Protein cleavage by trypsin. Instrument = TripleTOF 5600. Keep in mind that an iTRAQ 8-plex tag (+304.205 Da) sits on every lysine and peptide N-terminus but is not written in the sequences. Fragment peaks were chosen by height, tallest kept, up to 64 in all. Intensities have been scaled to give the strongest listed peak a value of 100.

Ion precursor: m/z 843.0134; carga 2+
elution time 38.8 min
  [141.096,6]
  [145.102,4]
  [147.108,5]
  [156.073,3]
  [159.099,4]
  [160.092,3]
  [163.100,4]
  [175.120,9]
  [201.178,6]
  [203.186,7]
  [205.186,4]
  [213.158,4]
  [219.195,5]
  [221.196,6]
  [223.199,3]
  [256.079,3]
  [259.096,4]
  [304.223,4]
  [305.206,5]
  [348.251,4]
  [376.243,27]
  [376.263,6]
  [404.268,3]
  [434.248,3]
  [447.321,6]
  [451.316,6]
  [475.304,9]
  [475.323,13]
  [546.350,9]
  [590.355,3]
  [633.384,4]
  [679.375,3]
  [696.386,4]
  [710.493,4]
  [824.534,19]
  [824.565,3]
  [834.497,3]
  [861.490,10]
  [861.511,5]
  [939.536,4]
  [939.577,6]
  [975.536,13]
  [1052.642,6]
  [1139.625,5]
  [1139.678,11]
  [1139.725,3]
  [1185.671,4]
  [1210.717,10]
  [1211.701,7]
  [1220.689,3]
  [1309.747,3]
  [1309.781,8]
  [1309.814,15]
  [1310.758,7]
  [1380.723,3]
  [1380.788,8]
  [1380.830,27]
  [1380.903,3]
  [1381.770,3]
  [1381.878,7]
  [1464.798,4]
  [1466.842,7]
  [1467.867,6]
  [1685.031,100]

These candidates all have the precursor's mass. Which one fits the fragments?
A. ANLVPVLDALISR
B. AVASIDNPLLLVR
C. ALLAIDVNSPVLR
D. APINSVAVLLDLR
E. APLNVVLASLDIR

Choice B, AVASIDNPLLLVR. Matched b and y fragment ions: 3 for A, 15 for B, 3 for C, 3 for D and 3 for E.

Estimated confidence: secure, 99%
Peak labels:
- 175.120: y1
- 710.493: y6
- 824.534: y7
- 939.577: y8
- 1052.642: y9
- 1139.678: y10
- 1210.717: y11
- 1309.781: y12
- 376.243: b1
- 475.323: b2
- 546.350: b3
- 633.384: b4
- 861.490: b6
- 975.536: b7
- 1185.671: b9
- 348.251: a1
- 447.321: a2
- 834.497: precursor-NH3 2+
- 1685.031: precursor